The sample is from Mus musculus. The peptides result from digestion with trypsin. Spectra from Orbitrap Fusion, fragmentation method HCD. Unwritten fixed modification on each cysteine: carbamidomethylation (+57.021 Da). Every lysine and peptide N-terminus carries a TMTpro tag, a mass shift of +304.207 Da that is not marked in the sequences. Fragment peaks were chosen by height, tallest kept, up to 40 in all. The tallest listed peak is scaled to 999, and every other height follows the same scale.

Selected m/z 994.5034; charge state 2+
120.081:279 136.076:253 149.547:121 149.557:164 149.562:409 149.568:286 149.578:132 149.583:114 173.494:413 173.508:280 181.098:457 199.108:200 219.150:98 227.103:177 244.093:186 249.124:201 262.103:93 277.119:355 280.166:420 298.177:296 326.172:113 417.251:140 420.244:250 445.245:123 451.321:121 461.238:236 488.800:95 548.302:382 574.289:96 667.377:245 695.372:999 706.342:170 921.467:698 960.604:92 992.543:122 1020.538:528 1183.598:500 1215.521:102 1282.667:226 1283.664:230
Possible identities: {"DQFPEVYVPTVFEN": 0.99}
Modifications: only the fixed ones | Formula: C87[13C]7H135N17[15N]2O28 | Calculated mass: 1986.9899 Da | Precursor mass error: +1.2 ppm | Bonds covered: 8 of 13 | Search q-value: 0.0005 | Peptide ends: one end was not made by the enzyme | Residues the ladder does not order: P4-E5, P9-F12, E13-N14
Matched peaks: y2 (262.10), y6 (706.34), b1 (420.24), b2 (548.30), b3 (695.37), b5 (921.47), b6 (1020.54), b7 (1183.60), b8 (1282.67), y2-H2O (244.09), a3 (667.38), a6 (992.54), int PT-H2O (181.10), int PT (199.11), int PE (227.10), int FE-CO (249.12), int FE (277.12), int VPT-H2O (280.17), int VPT (298.18), int PEV (326.17), int PTVF (445.25), int YVPT (461.24), int PTVFE (574.29), immonium F (120.08), immonium Y (136.08), b8 iso1 (1283.66)